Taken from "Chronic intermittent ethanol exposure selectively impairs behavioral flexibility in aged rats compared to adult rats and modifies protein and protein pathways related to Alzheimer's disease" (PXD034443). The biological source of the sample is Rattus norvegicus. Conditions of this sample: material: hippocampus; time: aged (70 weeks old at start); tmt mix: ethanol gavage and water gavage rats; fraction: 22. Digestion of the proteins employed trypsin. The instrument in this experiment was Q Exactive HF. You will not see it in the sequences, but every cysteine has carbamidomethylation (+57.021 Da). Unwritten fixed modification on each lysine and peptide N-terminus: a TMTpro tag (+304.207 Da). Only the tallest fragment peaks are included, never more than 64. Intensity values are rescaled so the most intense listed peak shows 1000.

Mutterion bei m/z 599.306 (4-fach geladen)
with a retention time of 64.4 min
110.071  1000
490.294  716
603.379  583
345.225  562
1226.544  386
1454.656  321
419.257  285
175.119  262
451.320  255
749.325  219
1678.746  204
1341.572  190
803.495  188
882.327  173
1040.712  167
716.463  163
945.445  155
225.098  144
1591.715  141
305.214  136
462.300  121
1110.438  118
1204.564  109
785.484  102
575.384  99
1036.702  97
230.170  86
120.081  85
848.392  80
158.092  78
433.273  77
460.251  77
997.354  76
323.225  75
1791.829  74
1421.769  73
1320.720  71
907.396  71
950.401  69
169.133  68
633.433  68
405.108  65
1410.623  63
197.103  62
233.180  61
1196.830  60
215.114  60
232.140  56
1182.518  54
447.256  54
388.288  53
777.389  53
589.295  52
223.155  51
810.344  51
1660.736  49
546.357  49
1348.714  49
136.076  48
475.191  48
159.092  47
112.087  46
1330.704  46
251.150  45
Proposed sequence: NALISHLDGTTPVCEDIGR and a sodium ion in place of a proton (+21.982 Da), position not fixed by the fragments
Match confidence: 90%
From protein: Cytochrome b-c1 complex subunit 1, mitochondrial (Uqcrc1, Q68FY0)
Identified fragments: 175.119 (y1) | 232.140 (y2) | 345.225 (y3) | 460.251 (y4) | 589.295 (y5) | 749.325 (y6) | 848.392 (y7) | 945.445 (y8) | 1204.564 (y11) | 1341.572 (y12) | 1454.656 (y13) | 1591.715 (y14) | 1678.746 (y15) | 1791.829 (y16) | 419.257 (b1) | 490.294 (b2) | 603.379 (b3) | 716.463 (b4) | 803.495 (b5) | 1348.714 (b10) | 158.092 (y1-NH3) | 215.114 (y2-NH3) | 1660.736 (y15-H2O) | 785.484 (b5-H2O) | 1330.704 (b10-H2O) | 462.300 (a2) | 575.384 (a3) | 1320.720 (a10) | 197.103 (internal-SH-CO) | 223.155 (internal-HL-CO) | 225.098 (internal-SH) | 251.150 (internal-HL) | 405.108 (internal-CED) | 475.191 (internal-SHLD[+21.9819]) | 110.071 (imm. H) | 112.087 (imm. R-NH3) | 305.214 (cleaved tag)